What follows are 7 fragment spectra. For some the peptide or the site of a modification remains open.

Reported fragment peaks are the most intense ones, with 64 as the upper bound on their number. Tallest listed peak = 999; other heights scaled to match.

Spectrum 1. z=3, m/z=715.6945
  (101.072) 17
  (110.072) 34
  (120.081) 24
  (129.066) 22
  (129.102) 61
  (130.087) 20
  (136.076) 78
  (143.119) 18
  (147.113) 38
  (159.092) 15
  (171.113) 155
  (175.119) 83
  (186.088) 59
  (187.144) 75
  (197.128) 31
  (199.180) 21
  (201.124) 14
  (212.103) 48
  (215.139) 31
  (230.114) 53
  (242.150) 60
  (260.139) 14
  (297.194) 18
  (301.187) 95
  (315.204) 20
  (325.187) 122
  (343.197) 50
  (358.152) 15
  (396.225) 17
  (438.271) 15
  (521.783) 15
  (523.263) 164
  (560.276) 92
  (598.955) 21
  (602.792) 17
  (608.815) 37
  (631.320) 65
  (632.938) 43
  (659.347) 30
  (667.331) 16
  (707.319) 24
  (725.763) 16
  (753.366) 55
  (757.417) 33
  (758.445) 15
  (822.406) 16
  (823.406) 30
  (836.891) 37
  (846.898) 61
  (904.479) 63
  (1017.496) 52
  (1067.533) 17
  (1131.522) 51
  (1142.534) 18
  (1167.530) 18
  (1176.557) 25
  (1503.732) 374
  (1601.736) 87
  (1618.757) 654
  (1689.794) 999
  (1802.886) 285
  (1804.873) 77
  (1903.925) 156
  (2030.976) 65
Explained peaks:
mz,ion
175.119,y(1)
523.263,y(4)
822.406,y(7)
1176.557,y(10)
1503.732,y(13)
1618.757,y(14)
1689.794,y(15)
1802.886,y(16)
1903.925,y(17)
171.113,b(2)
242.150,b(3)
343.197,b(4)
1601.736,y(14)-NH3
836.891,y(15)-NH3++
325.187,b(4)-H2O
438.271,b(5)-H2O
143.119,a(2)
315.204,a(4)
129.066,int. GA
187.144,int. TL-CO
197.128,int. TL-H2O
212.103,int. GAT-H2O
215.139,int. TL
230.114,int. GAT
101.072,imm Q
136.076,imm Y
Proposed peptide: LGATLAN[Deamidated]GNRPQEALDAYNR (good)
Modified residues: deamidation on N7; Molecular formula: C90H145N29O32; Theoretical neutral mass: 2144.0610 Da; Precursor mass error: +0.3 ppm; Bonds covered: 10 of 19

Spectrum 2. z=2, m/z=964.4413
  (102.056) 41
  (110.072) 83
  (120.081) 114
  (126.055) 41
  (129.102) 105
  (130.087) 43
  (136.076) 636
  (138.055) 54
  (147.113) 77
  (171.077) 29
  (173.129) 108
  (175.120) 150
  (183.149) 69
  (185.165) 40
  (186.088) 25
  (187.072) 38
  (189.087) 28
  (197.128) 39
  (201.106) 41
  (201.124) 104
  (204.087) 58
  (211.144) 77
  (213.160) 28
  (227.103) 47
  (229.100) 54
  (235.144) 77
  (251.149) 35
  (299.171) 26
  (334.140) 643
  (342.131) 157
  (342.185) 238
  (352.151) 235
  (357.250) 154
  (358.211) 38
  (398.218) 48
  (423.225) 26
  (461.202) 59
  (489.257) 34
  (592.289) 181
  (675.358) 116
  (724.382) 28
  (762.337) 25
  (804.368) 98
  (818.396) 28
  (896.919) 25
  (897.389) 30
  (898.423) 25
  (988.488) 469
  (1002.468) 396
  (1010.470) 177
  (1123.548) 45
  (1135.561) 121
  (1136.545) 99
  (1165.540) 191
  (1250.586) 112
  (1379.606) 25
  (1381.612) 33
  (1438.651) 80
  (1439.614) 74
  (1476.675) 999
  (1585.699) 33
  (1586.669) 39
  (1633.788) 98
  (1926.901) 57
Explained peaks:
mz,ion
175.120,y(1)
592.289,y(5)
804.368,y(7)
1002.468,y(9)
1165.540,y(10)
1381.612,y(12)
1585.699,y(14)
898.423,y(16)++
229.100,b(2)
342.185,b(3)
489.257,b(4)
201.106,a(2)
358.211,int. PIF
120.081,imm F
136.076,imm Y
Proposed peptide: MPIFGTDYPTPDGTC[Carbamidomethyl]VR isolated at M+1 (firm)
Modified residues: carbamidomethylation on C15; Molecular formula: C84H127N21O27S2; Theoretical neutral mass: 1925.8652 Da; Bonds covered: 10 of 16

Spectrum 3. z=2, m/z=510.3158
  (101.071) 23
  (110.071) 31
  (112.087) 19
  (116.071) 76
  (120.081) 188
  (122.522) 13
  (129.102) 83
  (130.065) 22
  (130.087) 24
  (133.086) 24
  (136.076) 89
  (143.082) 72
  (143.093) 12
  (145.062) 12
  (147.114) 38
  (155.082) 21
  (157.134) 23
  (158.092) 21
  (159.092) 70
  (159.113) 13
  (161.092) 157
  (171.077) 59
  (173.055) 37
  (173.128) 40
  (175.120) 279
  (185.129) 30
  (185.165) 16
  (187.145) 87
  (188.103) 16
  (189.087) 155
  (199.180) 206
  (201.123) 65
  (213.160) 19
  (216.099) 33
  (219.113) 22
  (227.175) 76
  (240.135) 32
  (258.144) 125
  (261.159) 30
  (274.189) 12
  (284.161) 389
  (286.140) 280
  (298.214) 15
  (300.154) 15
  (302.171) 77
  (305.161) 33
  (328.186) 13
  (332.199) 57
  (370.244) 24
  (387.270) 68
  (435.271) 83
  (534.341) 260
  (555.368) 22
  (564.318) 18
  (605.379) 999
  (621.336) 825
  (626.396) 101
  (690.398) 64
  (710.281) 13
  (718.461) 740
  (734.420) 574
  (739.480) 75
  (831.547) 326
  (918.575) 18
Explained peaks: none made
Proposed peptide: unidentified

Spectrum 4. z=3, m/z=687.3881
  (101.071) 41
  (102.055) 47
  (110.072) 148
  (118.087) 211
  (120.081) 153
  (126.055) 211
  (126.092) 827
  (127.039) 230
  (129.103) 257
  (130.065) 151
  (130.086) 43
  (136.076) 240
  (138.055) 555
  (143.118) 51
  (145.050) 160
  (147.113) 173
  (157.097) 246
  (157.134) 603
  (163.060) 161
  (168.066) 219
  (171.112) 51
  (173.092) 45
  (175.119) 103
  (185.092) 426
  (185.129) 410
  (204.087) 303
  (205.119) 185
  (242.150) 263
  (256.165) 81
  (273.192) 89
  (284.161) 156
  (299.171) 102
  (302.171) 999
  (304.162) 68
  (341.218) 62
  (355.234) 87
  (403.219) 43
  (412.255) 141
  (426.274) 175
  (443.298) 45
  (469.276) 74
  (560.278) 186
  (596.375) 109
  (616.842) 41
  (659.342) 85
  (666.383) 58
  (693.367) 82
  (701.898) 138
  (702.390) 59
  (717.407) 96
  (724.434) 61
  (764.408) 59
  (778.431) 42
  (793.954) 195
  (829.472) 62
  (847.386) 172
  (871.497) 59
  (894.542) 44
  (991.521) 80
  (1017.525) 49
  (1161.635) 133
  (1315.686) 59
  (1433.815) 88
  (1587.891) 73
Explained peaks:
mz,ion
147.113,y(1)
426.274,b(4)
596.375,b(6)
129.103,y(1)-H2O
130.086,y(1)-NH3
101.071,a(1)
102.055,imm E
120.081,imm F
136.076,imm Y
Proposed peptide: QAILGLLYPNLGEPSVFTK (speculative)

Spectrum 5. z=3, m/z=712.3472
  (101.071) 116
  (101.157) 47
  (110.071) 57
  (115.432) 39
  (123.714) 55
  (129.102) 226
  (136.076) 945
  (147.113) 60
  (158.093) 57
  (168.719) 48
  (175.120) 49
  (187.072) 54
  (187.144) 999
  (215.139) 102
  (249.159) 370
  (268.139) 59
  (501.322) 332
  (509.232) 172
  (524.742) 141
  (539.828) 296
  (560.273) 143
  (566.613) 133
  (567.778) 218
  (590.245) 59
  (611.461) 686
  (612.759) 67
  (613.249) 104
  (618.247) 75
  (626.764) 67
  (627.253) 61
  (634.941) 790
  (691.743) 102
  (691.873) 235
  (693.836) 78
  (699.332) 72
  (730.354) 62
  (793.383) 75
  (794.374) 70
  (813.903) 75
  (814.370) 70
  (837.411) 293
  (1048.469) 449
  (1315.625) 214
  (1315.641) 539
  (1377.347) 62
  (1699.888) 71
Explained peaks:
mz,ion
175.120,y(1)
699.332,y(5)
1048.469,y(8)
524.742,y(8)++
1315.625,y(11)
693.836,y(12)++
793.383,y(14)++
215.139,b(2)
158.093,y(1)-NH3
730.354,b(8)-H2O
187.144,a(2)
618.247,int. PHDMH
101.071,imm Q
110.071,imm H
136.076,imm Y
Proposed peptide: TIGGYGQAAPVAPHDMHQQR isolated at M+1 (good)
Modified residues: none; Molecular formula: C91H140N30O28S; Theoretical neutral mass: 2133.0174 Da; Bonds covered: 7 of 19

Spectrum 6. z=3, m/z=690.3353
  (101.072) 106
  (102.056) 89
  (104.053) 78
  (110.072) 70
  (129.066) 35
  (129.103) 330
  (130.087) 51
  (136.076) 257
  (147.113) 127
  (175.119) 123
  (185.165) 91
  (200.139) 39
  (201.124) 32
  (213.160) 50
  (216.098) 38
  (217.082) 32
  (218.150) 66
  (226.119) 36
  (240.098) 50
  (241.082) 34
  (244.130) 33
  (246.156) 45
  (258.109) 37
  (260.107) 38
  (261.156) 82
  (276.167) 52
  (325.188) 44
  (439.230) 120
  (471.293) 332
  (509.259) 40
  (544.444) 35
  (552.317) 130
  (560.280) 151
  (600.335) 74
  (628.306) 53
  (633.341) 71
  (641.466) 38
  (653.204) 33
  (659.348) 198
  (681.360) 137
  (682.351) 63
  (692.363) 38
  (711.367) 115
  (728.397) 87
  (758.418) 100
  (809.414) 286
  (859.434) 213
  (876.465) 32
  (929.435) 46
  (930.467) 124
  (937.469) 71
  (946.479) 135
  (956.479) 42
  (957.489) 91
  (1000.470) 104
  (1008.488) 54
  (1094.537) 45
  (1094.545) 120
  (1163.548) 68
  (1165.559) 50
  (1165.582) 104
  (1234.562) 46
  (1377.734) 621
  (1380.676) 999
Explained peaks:
mz,ion
175.119,y(1)
276.167,y(2)
439.230,y(3)
552.317,y(4)
681.360,y(5)
809.414,y(6)
937.469,y(7)
200.139,b(2)
101.072,imm Q
102.056,imm E
136.076,imm Y
Proposed peptide: AKEQELSSEEQQELYTR isolated at M+1 (firm)
Modified residues: none; Molecular formula: C86H138N24O35; Theoretical neutral mass: 2066.9756 Da; Bonds covered: 8 of 16

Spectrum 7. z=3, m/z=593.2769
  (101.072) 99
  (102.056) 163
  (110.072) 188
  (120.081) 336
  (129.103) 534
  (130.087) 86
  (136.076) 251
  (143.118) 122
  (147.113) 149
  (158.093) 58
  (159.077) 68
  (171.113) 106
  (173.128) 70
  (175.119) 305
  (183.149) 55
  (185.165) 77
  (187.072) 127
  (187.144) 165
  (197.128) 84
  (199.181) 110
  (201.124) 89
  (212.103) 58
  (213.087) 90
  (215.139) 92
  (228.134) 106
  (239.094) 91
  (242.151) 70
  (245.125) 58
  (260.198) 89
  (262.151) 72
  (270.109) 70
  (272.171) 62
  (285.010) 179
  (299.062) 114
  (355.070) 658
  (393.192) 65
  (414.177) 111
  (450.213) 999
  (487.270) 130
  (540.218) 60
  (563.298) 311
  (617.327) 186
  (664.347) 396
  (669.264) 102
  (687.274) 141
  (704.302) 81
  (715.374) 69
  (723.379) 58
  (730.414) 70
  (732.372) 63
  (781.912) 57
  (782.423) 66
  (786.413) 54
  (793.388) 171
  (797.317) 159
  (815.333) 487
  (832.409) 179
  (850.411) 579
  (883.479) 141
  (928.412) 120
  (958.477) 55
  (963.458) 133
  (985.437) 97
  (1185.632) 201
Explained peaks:
mz,ion
175.119,y(1)
262.151,y(2)
393.192,y(3)
450.213,y(4)
563.298,y(5)
664.347,y(6)
793.388,y(7)
850.411,y(8)
414.177,b(3)
687.274,b(6)
815.333,b(7)
928.412,b(8)
985.437,b(9)
158.093,y(1)-NH3
245.125,y(2)-NH3
540.218,b(5)-H2O
669.264,b(6)-H2O
797.317,b(7)-H2O
102.056,a(1)
143.118,int. LG-CO
159.077,int. GE-CO
171.113,int. LG
187.072,int. GE
187.144,int. TL-CO
197.128,int. TL-H2O
215.139,int. TL
242.151,int. QL
101.072,imm Q
110.072,imm H
120.081,imm F
Proposed peptide: EFHSGEQLGETLGMSR (firm)
Modified residues: none; Molecular formula: C74H116N22O27S; Theoretical neutral mass: 1776.8101 Da; Precursor mass error: -0.7 ppm; Bonds covered: 11 of 15

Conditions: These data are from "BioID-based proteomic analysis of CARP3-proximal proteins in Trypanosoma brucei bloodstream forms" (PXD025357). In terms of species, the sample is from Trypanosoma brucei. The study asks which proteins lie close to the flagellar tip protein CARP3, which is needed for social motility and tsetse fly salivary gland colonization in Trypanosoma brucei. The enzyme used for digestion was trypsin. The experiment used Q Exactive as its mass spectrometer. The software merged each recognised isotope cluster into one peak at charge 1.